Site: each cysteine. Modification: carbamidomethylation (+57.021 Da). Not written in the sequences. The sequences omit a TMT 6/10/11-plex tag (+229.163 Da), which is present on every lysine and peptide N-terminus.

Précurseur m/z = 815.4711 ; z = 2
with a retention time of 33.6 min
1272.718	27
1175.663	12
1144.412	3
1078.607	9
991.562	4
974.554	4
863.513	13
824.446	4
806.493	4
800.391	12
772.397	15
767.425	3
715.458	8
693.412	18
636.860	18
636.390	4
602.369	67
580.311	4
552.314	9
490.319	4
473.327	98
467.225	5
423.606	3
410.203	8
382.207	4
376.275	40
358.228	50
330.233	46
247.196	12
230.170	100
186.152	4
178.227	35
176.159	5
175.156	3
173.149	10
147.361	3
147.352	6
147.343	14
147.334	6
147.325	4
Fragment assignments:
ion	m/z
y(1) +K	376.28
y(2) +P	473.33
y(3) +Y	636.39
y(4) +G	693.41
y(5) +L	806.49
y(6) +G	863.51
y(8) +SQ	1078.61
y(9) +P	1175.66
y(10) +P	1272.72
y(10)++	636.86
b(1) +Q	358.23
b(5)	767.43
b(6) +G	824.45
y(7)-NH3	974.55
a(1)	330.23
PPSQ internal	410.20
PPSQG internal	467.23
PPSQGL internal	580.31
tag ion	230.17
Sequence: QPPSQGLGYPK - firm
Monoisotopic mass: 1628.9292 Da
Precursor mass error: -0.9 ppm
Share of listed intensity explained: 67%
Backbone bonds with an ion: 9 of 10
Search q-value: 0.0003
Neutral mass: 1628.928 Da
Order not shown by the fragments: S4-Q5

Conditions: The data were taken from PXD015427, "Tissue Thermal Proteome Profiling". Organism(s): Rattus norvegicus. Enzyme: trypsin. Note that the data were acquired on Q Exactive with HCD fragmentation.